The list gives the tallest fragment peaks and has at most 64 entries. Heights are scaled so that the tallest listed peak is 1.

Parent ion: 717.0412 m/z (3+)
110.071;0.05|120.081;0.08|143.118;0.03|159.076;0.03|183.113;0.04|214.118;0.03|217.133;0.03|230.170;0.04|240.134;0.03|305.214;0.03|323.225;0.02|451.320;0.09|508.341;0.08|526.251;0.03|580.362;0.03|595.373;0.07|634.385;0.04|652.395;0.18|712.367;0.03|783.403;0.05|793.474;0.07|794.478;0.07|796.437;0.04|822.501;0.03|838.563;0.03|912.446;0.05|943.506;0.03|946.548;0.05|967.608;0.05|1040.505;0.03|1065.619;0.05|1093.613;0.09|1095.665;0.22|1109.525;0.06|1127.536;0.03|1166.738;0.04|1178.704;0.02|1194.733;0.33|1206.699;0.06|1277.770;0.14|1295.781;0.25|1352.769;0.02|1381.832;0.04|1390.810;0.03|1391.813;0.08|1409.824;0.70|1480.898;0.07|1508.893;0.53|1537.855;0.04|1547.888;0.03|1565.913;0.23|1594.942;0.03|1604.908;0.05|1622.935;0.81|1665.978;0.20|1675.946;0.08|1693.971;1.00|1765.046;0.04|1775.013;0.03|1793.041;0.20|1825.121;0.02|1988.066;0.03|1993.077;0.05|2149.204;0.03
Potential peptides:
#1 FPPGLEAAEQSAEGLGSGK(+304.21) (90%)
Modified residues: a TMTpro tag on K19 | Molecular formula: C88[13C]7H150N22[15N]2O32 | Bond coverage: 10 of 18
Fragment matches: 120.08 Imm-F | 217.13 a2 | 305.21 cleaved tag | 451.32 y1 | 508.34 y2 | 595.37 y3 | 634.39 y4-H2O | 652.40 y4 | 712.37 b7 | 783.40 b8 | 822.50 y6 | 912.45 b9 | 1040.51 b10 | 1109.53 b11-H2O | 1127.54 b11

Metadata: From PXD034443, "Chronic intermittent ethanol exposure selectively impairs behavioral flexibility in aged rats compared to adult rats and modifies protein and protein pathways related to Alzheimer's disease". The origin of the sample is Rattus norvegicus. Sample details: material: hippocampus; time: young adult (8 weeks old at start); tmt mix: ethanol gavage and water gavage rats; fraction: 15. Proteins were cut into peptides with trypsin. The mass spectrometer was Q Exactive HF.